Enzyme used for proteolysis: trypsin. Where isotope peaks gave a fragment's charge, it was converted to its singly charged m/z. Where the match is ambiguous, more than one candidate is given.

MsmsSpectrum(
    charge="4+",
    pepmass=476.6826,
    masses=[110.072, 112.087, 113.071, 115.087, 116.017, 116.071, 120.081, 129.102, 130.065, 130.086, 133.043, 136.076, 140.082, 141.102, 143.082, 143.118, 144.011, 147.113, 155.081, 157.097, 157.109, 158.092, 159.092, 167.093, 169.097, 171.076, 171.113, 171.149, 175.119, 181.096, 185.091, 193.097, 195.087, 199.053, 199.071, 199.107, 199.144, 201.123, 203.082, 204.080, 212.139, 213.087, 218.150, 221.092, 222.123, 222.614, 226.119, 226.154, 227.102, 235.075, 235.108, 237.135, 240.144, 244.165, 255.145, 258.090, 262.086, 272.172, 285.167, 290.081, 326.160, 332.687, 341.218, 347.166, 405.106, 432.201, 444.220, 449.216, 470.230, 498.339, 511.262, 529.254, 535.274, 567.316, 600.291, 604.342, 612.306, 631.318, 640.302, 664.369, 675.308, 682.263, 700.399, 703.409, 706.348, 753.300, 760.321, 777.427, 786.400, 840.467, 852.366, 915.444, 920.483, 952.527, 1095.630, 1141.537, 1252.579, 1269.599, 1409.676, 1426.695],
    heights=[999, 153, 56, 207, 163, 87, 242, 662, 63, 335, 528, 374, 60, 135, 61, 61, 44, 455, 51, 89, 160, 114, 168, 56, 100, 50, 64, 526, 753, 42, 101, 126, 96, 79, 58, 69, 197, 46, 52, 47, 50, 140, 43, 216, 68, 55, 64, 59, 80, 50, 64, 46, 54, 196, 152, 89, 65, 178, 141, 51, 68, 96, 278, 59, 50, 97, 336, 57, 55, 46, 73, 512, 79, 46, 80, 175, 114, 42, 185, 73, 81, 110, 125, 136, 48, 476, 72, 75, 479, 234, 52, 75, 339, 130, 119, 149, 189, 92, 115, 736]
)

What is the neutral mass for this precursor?
1902.701 Da, i.e. (m/z − 1.00728) × 4.

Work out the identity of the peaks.
110.07 imm(H)
112.09 imm(R-NH3)
120.08 imm(F)
133.04 a1
157.11 y1-H2O
158.09 y1-NH3
175.12 y1
255.15 y2-NH3
262.09 a2
272.17 y2
290.08 b2
405.11 b3
432.20 y3
529.25 y4
600.29 y5
760.32 y6

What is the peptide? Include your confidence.
1. C[Carbamidomethyl]EDFC[Carbamidomethyl]HTGHC[Carbamidomethyl]APC[Carbamidomethyl]PR	secure

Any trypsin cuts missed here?
Missed cleavages: none.

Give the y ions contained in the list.
y1, y2, y3, y4, y5 and y6.